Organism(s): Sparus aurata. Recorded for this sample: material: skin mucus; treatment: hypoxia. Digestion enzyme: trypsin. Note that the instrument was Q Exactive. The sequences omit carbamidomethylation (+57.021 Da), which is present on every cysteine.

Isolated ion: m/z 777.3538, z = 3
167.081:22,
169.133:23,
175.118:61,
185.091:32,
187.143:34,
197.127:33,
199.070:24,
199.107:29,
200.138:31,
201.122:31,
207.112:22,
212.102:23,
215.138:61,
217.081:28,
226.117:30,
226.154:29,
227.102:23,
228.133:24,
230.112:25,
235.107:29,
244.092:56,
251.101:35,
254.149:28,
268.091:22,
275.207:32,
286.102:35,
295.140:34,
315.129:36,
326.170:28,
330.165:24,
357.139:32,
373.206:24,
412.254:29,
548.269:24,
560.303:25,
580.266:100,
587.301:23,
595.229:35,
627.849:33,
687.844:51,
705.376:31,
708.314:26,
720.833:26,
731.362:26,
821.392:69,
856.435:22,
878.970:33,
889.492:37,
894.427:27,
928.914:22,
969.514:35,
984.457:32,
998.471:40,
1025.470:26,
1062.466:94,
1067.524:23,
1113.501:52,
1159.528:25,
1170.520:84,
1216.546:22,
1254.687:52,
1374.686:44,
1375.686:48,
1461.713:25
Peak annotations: b3-H2O at 286.102 | b4-H2O at 357.139 | y2-H2O at 200.138 | y2-NH3 at 201.122 | y4 at 412.254 | b2 at 217.081 | y8 at 894.427 | y13++ at 720.833 | y9 at 1025.470 | b2-H2O at 199.070 | y16++ at 928.914
First choice: DTSAVTWEGNLMMHEESPPAK
Match probability: 90%
Modified residues: none | Precursor error: +1.8 ppm | Bond coverage: 6 of 20 | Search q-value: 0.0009